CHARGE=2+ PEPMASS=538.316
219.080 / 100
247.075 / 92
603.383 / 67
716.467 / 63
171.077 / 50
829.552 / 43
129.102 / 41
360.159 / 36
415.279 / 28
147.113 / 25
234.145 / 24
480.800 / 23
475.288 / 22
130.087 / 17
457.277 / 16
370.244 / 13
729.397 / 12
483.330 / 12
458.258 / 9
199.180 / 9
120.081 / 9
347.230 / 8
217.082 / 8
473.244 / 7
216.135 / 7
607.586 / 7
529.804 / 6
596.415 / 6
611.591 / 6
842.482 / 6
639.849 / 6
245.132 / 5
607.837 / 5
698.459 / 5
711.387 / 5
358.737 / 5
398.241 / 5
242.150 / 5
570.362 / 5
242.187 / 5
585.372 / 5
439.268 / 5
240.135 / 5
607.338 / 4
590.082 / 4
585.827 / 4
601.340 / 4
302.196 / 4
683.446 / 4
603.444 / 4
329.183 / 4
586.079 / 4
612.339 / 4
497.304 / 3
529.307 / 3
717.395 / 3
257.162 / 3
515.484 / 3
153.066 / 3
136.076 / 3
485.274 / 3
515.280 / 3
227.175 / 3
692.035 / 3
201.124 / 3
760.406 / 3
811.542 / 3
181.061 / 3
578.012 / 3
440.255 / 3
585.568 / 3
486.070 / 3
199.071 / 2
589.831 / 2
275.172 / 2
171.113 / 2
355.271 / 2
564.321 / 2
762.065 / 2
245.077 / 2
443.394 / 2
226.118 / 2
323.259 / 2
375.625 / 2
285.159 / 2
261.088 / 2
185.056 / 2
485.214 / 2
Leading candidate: DMLIKQLSK, 99%
Mods: none; Calculated mass: 1074.6107 Da; Share of listed intensity explained: 78%; Protein match: Citrate synthase (LOC113496076, A0A7E5VS57); Organism: Trichoplusia ni; Order taken from the database: none
Fragment annotation:
y1-H2O: 129.102
y1-NH3: 130.087
y1: 147.113
int LI-CO: 199.180
int LS: 201.124
y2-H2O: 216.135
a2: 219.080
int LI: 227.175
y2: 234.145
int QL: 242.150
int IK: 242.187
int ML: 245.132
b2: 247.075
int KQ: 257.162
y5²⁺: 302.196
int QLS: 329.183
y3: 347.230
int LIK: 355.271
y6²⁺: 358.737
b3: 360.159
int IKQ: 370.244
y7²⁺: 415.279
y4-H2O: 457.277
y4-NH3: 458.258
b4: 473.244
y4: 475.288
y8²⁺: 480.800
int LIKQ: 483.330
p-H2O²⁺: 529.307
p-NH3²⁺: 529.804
y5-H2O: 585.372
b5: 601.340
y5: 603.383
y6-H2O: 698.459
b6-H2O: 711.387
y6: 716.467
b6: 729.397
y7-H2O: 811.542
y7: 829.552
b7: 842.482

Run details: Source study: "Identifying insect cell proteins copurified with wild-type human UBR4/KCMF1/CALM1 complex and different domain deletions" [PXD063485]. Sample origin: Trichoplusia ni. Conditions of this sample: strain: High Five cells; material: purified recombinant human UBR4/KCMF1/CALM1 complex with copurified insect proteins; extract: HisTrap affinity and size-exclusion purification. The peptides result from digestion with Asp-N. Instrument = Orbitrap Exploris 480; fragmentation = HCD.